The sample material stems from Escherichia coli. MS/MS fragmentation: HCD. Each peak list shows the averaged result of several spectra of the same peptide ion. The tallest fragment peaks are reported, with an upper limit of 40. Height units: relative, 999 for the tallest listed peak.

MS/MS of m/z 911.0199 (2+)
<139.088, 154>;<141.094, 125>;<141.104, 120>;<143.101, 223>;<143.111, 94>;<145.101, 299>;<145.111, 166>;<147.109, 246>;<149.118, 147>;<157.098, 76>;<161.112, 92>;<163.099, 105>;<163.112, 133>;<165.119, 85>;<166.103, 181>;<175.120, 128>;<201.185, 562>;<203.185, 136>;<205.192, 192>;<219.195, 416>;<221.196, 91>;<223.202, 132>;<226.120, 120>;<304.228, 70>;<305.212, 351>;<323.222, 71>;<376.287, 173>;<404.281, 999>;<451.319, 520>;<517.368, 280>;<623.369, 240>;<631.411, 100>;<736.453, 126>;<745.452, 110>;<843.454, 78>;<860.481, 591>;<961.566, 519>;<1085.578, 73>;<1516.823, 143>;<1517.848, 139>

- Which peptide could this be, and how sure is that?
  [iTRAQ8plex]-VINNDPQIGDK[iTRAQ8plex] - secure

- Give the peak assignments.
  226.120 [int. PQ]; 305.212 [whole tag]; 376.287 [a1]; 404.281 [b1]; 451.319 [y1]; 517.368 [b2]; 623.369 [y3]; 631.411 [b3]; 736.453 [y4]; 745.452 [b4]; 843.454 [b5-17]; 860.481 [b5]; 961.566 [y6]

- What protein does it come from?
  Glycogen phosphorylase (glgP, P0AC86), residues 611 to 621.

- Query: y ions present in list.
  y1, y3, y4 and y6.